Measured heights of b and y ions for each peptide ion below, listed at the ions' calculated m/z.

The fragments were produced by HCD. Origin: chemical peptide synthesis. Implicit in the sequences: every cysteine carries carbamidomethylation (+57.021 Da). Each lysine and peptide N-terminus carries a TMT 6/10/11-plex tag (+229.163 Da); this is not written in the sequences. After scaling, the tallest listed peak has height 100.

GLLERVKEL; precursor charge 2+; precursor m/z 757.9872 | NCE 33
287.192 <15> (b1)
400.276 <16> (b2)
437.290 <30> (y5²⁺)
513.360 <10> (b3)
614.895 <5> (y8²⁺)
618.402 <14> (y3)
627.919 <27> (b7²⁺)
642.402 <32> (b4)
692.440 <100> (b8²⁺)
717.471 <23> (y4)
798.503 <11> (b5)
873.572 <22> (y5)
897.572 <5> (b6)
1002.615 <6> (y6)
1115.699 <8> (y7)
1228.783 <6> (y8)

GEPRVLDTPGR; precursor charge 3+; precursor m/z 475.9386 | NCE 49
165.100 <3> (y3²⁺)
175.119 <73> (y1)
232.140 <9> (y2)
287.192 <52> (b1)
329.193 <37> (y3)
335.198 <32> (b4²⁺)
384.732 <5> (b5²⁺)
416.234 <100> (b2)
430.241 <68> (y4)
441.274 <4> (b6²⁺)
457.264 <2> (y8²⁺)
498.787 <38> (b7²⁺)
505.791 <12> (y9²⁺)
513.287 <5> (b3)
545.268 <11> (y5)
549.311 <1> (b8²⁺)
658.352 <9> (y6)
757.420 <7> (y7)
768.457 <2> (b5)

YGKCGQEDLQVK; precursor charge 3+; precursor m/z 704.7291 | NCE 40
376.276 <59> (y1)
393.234 <15> (b1)
404.260 <4> (b3²⁺)
450.255 <4> (b2)
475.344 <35> (y2)
484.275 <5> (b4²⁺)
512.786 <6> (b5²⁺)
576.815 <12> (b6²⁺)
603.403 <22> (y3)
641.337 <15> (b7²⁺)
698.850 <100> (b8²⁺)
716.487 <38> (y4)
755.392 <18> (b9²⁺)
807.513 <3> (b3)
819.422 <32> (b10²⁺)
831.514 <13> (y5)
831.966 <3> (y10²⁺)
860.477 <10> (y11²⁺)
868.956 <5> (b11²⁺)
960.556 <9> (y6)
1024.565 <2> (b5)
1088.615 <2> (y7)
1145.636 <6> (y8)
1152.624 <3> (b6)
1281.666 <4> (b7)
1305.667 <6> (y9)
1396.693 <14> (b8)
1509.777 <3> (b9)
1637.836 <2> (b10)

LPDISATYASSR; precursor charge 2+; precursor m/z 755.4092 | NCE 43
175.119 <79> (y1)
262.151 <9> (y2)
343.254 <100> (b1)
349.183 <10> (y3)
420.220 <12> (y4)
555.334 <52> (b3)
583.283 <6> (y5)
668.418 <14> (b4)
684.331 <7> (y6)
755.450 <13> (b5)
826.487 <8> (b6)
842.400 <15> (y8)
927.535 <9> (b7)
955.484 <58> (y9)
1070.511 <6> (y10)
1167.564 <43> (y11)
1335.699 <6> (b11)

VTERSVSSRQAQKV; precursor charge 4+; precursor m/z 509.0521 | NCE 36
358.219 <50> (b4²⁺)
475.344 <50> (y2)
492.293 <50> (y11³⁺)
559.329 <25> (b3)
566.835 <100> (y8²⁺)
616.351 <50> (b9²⁺)
659.886 <75> (y10²⁺)

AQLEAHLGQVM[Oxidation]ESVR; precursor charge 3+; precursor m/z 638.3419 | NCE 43
175.119 <30> (y1)
274.187 <5> (y2)
301.207 <19> (b1)
361.219 <17> (y3)
429.266 <58> (b2)
440.248 <26> (b6²⁺)
490.262 <7> (y4)
496.790 <4> (b7²⁺)
525.301 <10> (b8²⁺)
542.350 <38> (b3)
589.330 <6> (b9²⁺)
637.297 <1> (y5)
638.864 <1> (b10²⁺)
671.393 <100> (b4)
736.366 <1> (y6)
742.430 <75> (b5)
879.489 <3> (b6)
921.446 <3> (y8)
1034.530 <1> (y9)

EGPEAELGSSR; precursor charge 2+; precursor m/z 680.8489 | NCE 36
175.119 <41> (y1)
262.151 <11> (y2)
349.183 <5> (y3)
359.213 <82> (b1)
406.204 <12> (y4)
416.234 <32> (b2)
473.235 <1> (y9²⁺)
513.287 <3> (b3)
519.289 <66> (y5)
642.330 <52> (b4)
648.331 <11> (y6)
713.367 <40> (b5)
719.368 <49> (y7)
842.409 <99> (b6)
848.411 <6> (y8)
945.464 <32> (y9)
955.493 <28> (b7)
1002.485 <100> (y10)
1012.515 <24> (b8)
1099.547 <14> (b9)
1186.579 <18> (b10)

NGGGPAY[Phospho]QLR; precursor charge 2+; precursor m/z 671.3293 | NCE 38
175.119 <100> (y1)
288.203 <9> (y2)
344.213 <42> (b1)
401.235 <16> (b2)
416.262 <8> (y3)
458.256 <19> (b3)
515.278 <42> (b4)
612.330 <4> (b5)
659.291 <4> (y4)
683.367 <64> (b6)
827.381 <14> (y6)
884.403 <10> (y7)
926.397 <24> (b7)
941.424 <10> (y8)
998.445 <28> (y9)
1054.456 <21> (b8)
1167.540 <21> (b9)

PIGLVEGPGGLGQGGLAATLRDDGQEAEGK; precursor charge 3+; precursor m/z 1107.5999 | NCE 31
433.297 <40> (y2)
440.307 <40> (b2)
610.413 <40> (b4)
633.377 <20> (y4)
709.481 <40> (b5)
838.524 <60> (b6)
895.545 <20> (b7)
947.500 <80> (y7)
1062.526 <20> (y8)
1130.137 <20> (b22²⁺)
1187.650 <100> (b23²⁺)
1213.627 <20> (y23²⁺)
1242.138 <80> (y24²⁺)
1306.659 <40> (y25²⁺)
1356.193 <20> (y26²⁺)

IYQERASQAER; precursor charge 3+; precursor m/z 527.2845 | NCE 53
175.119 <100> (y1)
304.162 <7> (y2)
343.254 <71> (b1)
375.199 <15> (y3)
460.264 <9> (b5²⁺)
495.782 <2> (b6²⁺)
503.257 <7> (y4)
506.318 <36> (b2)
539.298 <6> (b7²⁺)
590.289 <19> (y5)
603.327 <4> (b8²⁺)
619.300 <3> (y10²⁺)
634.376 <14> (b3)
661.326 <21> (y6)
763.419 <7> (b4)

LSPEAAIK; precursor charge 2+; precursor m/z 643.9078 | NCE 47
343.254 <100> (b1)
376.276 <83> (y1)
430.286 <57> (b2)
489.360 <29> (y2)
560.397 <18> (y3)
631.434 <17> (y4)
656.382 <24> (b4)
727.419 <20> (b5)
760.477 <4> (y5)
798.456 <13> (b6)
857.529 <12> (y6)
911.540 <3> (b7)
944.561 <6> (y7)

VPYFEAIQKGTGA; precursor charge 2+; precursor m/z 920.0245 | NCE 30
329.239 <100> (b1)
426.291 <2> (b2)
589.355 <4> (b3)
662.403 <8> (y5)
736.423 <3> (b4)
755.909 <10> (y12²⁺)
767.955 <11> (b9²⁺)
790.462 <14> (y6)
796.466 <4> (b10²⁺)
846.990 <9> (b11²⁺)
865.466 <5> (b5)
875.501 <6> (b12²⁺)
903.546 <6> (y7)
936.503 <4> (b6)
974.583 <9> (y8)
1049.587 <3> (b7)
1103.626 <6> (y9)
1177.646 <2> (b8)
1250.694 <5> (y10)
1413.758 <2> (y11)
1510.810 <49> (y12)

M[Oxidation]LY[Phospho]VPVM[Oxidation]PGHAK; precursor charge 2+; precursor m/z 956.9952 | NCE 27
376.276 <53> (y1)
377.206 <30> (b1)
447.313 <33> (y2)
490.290 <17> (b2)
733.319 <23> (b3)
738.446 <100> (y5)
769.361 <13> (b11²⁺)
832.388 <88> (b4)
885.481 <51> (y6)
1028.509 <33> (b6)
1081.603 <68> (y8)
1175.544 <42> (b7)
1180.671 <11> (y9)
1423.701 <13> (y10)
1536.785 <11> (y11)